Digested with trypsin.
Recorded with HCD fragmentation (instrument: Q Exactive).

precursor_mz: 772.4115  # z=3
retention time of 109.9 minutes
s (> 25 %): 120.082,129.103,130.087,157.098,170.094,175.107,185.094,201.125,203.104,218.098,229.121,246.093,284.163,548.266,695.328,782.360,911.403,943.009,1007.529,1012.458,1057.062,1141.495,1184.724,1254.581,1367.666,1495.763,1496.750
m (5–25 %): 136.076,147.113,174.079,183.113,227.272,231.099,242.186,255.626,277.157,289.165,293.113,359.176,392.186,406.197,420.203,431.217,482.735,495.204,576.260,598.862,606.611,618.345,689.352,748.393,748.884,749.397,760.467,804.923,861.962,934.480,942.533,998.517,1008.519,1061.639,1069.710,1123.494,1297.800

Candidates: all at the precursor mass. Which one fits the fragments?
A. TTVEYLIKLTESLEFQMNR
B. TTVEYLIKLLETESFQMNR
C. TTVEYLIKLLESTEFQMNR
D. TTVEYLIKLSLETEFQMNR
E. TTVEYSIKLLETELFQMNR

B = TTVEYLIKLLETESFQMNR. Matched b and y ions per candidate: 15 for A, 19 for B, 17 for C, 15 for D and 9 for E.

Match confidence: 90%
Peak labels: 289.165 (y2+ +NR), 420.203 (y3+ +M), 548.266 (y4+ +Q), 695.328 (y5+ +F), 782.360 (y6+ +S), 911.403 (y7+ +E), 1012.458 (y8+ +T), 1141.495 (y9+ +E), 1254.581 (y10+ +L), 1367.666 (y11+ +L), 1495.763 (y12+ +K), 748.393 (y12++), 804.923 (y13++ +I), 943.009 (y15++ +YL), 1007.529 (y16++ +E), 1057.062 (y17++ +V), 203.104 (b2+ +TT), 431.217 (b4+ +VE), 1061.639 (b9+), 1123.494 (y9-H2O+), 934.480 (y15-NH3++), 998.517 (y16-H2O++), 185.094 (b2-H2O+), 284.163 (b3-H2O+), 576.260 (b5-H2O+), 689.352 (b6-H2O+), 175.107 (a2+), 183.113 (internal-TV-H2O), 201.125 (internal-TV), 218.098 (internal-MN-CO), 229.121 (internal-VE), 231.099 (internal-ET), 242.186 (internal-IK), 246.093 (internal-MN), 277.157 (internal-YL), 293.113 (internal-EY), 392.186 (internal-VEY), 406.197 (internal-EYL), 120.082 (Imm-F), 136.076 (Imm-Y)